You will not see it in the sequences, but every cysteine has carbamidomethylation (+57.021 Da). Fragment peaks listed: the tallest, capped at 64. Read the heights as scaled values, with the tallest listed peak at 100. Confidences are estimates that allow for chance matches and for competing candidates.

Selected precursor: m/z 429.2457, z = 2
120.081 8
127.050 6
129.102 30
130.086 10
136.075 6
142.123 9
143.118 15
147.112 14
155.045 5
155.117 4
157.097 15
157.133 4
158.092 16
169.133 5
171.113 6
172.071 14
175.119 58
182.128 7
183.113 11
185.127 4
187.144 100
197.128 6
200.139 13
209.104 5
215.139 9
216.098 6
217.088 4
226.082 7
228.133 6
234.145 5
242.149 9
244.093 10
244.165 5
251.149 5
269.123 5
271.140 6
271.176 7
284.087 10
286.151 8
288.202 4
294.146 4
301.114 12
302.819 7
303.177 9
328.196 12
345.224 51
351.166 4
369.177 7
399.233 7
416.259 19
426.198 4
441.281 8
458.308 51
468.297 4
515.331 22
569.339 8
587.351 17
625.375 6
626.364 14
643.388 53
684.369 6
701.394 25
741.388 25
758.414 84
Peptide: VGNELGLR (99%)
Modified residues: none
Formula: C36H64N12O12
Precursor error: +0.2 ppm
Bonds covered: 7 of 7
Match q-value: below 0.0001
Taxon: Proteus mirabilis
Measured neutral mass: 856.477 Da
Assignments: 129.102 a2, 143.118 internal LG-CO, 157.097 b2, 158.092 y1-NH3, 171.113 internal LG, 172.071 internal GN, 175.119 y1, 216.098 internal NE-CO, 226.082 internal NE-H2O, 244.093 internal NE, 271.140 b3, 271.176 y2-NH3, 288.202 y2, 301.114 internal GNE, 328.196 y3-NH3, 345.224 y3, 441.281 y4-NH3, 458.308 y4, 569.339 y5-H2O, 587.351 y5, 684.369 y6-NH3, 701.394 y6, 741.388 y7-NH3, 758.414 y7

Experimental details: Organisms in this study: Candida albicans and Proteus mirabilis HI4320. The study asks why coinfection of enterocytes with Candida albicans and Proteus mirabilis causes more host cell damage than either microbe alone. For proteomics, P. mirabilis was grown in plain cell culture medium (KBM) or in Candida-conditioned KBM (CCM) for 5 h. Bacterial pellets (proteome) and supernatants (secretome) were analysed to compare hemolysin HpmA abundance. Conditions of this sample: strain: HI4320; medium: KBM cell culture medium; treatment: none (unconditioned medium); time: 5 h. Digested with trypsin. The spectra were recorded on Q Exactive HF.